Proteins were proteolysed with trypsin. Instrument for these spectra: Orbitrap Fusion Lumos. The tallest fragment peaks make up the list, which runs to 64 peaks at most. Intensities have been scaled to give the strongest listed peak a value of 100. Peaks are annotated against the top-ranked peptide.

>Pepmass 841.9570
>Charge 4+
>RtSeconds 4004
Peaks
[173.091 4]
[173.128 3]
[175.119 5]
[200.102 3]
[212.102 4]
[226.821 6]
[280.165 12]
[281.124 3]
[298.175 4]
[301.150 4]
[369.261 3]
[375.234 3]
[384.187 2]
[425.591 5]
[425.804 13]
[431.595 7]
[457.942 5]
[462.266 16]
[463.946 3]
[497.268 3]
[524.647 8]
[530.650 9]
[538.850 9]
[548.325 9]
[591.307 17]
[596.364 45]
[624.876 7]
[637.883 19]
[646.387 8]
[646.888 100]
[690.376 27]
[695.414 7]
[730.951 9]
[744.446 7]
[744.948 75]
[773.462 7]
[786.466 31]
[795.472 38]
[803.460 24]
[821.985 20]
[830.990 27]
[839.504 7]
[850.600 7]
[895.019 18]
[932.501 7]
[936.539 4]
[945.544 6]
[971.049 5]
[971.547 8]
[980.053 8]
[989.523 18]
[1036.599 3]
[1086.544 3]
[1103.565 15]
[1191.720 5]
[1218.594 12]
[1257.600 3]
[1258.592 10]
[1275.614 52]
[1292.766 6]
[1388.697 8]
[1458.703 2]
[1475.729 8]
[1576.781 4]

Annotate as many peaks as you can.
175.119 is y1 | 375.234 is y3 | 462.266 is y4 | 591.307 is y5 | 690.376 is y6 | 803.460 is y7 | 932.501 is y8 | 989.523 is y9 | 1103.565 is y10 | 1218.594 is y11 | 1275.614 is y12 | 1388.697 is y13 | 1475.729 is y14 | 1576.781 is y15 | 369.261 is b1 2+ | 850.600 is b2 | 425.804 is b2 2+ | 538.850 is b4 2+ | 1191.720 is b5 | 596.364 is b5 2+ | 1292.766 is b6 | 646.888 is b6 2+ | 695.414 is b7 2+ | 744.948 is b8 2+ | 795.472 is b9 2+ | 830.990 is b10 2+ | 895.019 is b11 2+ | 945.544 is b12 2+ | 1086.544 is y10-NH3 | 1257.600 is y12-H2O | 1258.592 is y12-NH3 | 1458.703 is y14-NH3 | 637.883 is b6-H2O 2+ | 786.466 is b9-H2O 2+ | 821.985 is b10-H2O 2+ | 936.539 is b12-H2O 2+ | 980.053 is b13-H2O 2+ | 1036.599 is b14-H2O 2+ | 173.091 is int(TA) | 200.102 is int(AQ) | 280.165 is int(TPV-H2O) | 298.175 is int(TPV) | 301.150 is int(TAQ) | 497.268 is int(PVTAQ)

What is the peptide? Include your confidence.
[TMTpro]-K[TMTpro]LPEDTPVTAQTSIGDNGEIVESTVR (confidence 99%)